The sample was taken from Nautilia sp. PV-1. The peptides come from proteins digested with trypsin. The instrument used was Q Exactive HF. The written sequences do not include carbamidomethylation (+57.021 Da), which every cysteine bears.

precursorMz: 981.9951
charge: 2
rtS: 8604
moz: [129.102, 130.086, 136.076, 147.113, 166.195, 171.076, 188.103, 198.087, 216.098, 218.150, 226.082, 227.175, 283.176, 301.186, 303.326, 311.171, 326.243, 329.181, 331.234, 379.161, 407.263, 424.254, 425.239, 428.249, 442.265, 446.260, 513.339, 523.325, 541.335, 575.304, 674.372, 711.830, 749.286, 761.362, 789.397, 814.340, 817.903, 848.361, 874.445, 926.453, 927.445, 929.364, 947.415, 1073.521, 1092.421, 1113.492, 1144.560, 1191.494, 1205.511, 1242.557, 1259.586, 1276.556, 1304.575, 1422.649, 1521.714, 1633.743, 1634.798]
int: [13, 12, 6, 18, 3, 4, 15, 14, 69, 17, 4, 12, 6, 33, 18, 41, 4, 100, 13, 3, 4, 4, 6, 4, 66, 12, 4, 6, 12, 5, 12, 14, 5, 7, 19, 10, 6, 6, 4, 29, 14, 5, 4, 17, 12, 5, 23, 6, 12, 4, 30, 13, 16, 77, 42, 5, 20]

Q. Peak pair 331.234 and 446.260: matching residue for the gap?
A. Gap: 115.026 | Match: aspartate (D) | Residue mass: 115.027

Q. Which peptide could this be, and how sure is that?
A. {"NTLLVYDAFHDVEDLAK": "firm"}

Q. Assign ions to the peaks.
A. 147.113 y1; 218.150 y2; 331.234 y3; 446.260 y4; 575.304 y5; 674.372 y6; 789.397 y7; 926.453 y8; 1073.521 y9; 1144.560 y10; 1259.586 y11; 1422.649 y12; 711.830 y12++; 1521.714 y13; 761.362 y13++; 1634.798 y14; 817.903 y14++; 874.445 y15++; 216.098 b2; 329.181 b3; 442.265 b4; 541.335 b5; 129.102 y1-H2O; 130.086 y1-NH3; 428.249 y4-H2O; 1242.557 y11-NH3; 198.087 b2-H2O; 311.171 b3-H2O; 424.254 b4-H2O; 425.239 b4-NH3; 523.325 b5-H2O; 188.103 a2; 301.186 a3; 513.339 a5; 227.175 LL internal; 326.243 LLV internal; 136.076 imm. Y

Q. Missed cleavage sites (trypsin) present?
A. No.

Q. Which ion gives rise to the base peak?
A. Identity of m/z 329.181: b3 - the first 3 residues (NTL), charge 1+.

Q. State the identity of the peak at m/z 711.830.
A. m/z 711.830 corresponds to y12++, i.e. the last 12 residues (YDAFHDVEDLAK), charge 2+.

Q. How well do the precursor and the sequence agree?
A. Calc. m/z 981.9940, error +1.1 ppm.